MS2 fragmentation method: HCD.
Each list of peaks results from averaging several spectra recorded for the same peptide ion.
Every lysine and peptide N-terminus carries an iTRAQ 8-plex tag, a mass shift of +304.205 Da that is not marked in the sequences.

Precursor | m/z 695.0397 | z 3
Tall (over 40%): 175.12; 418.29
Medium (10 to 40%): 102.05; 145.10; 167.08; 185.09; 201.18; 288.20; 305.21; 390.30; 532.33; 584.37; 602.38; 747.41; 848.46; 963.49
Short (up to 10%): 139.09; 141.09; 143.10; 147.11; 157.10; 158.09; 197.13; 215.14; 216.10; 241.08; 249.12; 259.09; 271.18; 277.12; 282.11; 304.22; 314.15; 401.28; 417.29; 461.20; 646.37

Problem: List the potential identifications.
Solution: LPSFEELDTTNMLLR, probability 0.99

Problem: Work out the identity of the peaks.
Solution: 102.05 imm(E), 157.10 internal PS-CO, 158.09 y1-NH3, 167.08 internal PS-H2O, 175.12 y1, 185.09 internal PS, 216.10 internal TN, 241.08 internal EE-H2O, 249.12 internal FE-CO, 259.09 internal EE, 271.18 y2-NH3, 277.12 internal FE, 288.20 y2, 305.21 tag ion, 390.30 a1, 401.28 y3, 418.29 b1, 461.20 internal PSFE, 532.33 y4, 584.37 b3-H2O, 602.38 b3, 646.37 y5, 747.41 y6, 848.46 y7, 963.49 y8

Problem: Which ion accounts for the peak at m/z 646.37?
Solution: m/z 646.37 is y5: the last 5 residues (NMLLR), charge 1+.

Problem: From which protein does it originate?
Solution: ATP-dependent Clp protease proteolytic subunit 3, chloroplastic (CLPP3, Q9SXJ6), residues 78 to 92.

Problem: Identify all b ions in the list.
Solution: b1 and b3.

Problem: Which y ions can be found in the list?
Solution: y1, y2, y3, y4, y5, y6, y7 and y8.